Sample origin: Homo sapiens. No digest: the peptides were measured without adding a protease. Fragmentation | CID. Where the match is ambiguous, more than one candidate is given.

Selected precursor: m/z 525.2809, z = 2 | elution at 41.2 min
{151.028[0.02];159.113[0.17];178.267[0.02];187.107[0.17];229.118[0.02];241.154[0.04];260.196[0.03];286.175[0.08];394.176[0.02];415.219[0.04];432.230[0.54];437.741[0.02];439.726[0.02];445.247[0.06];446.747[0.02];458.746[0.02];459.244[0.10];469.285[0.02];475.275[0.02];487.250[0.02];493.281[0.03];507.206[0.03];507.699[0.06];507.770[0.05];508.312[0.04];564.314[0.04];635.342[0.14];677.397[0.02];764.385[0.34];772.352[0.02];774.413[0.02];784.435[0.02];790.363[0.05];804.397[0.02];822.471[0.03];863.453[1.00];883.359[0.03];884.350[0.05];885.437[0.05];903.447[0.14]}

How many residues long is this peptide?
A total of 9 residues.

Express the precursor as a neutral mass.
In daltons, 1048.547, from (m/z − 1.00728) × 2.

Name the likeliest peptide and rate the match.
SVVEDM[+15.9949]ILK (very strong, 99%)

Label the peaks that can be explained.
a2 = 159.11, b2 = 187.11, VE internal = 229.12, y2 = 260.20, b3 = 286.18, b4 = 415.22, y7++ = 432.23, prec-CH4SO++ = 493.28, y5 = 635.34, y6 = 764.39, b7-H2O = 772.35, b7 = 790.36, y7 = 863.45, b8-H2O = 885.44, b8 = 903.45

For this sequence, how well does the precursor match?
Calc. m/z 525.2810, error -0.2 ppm.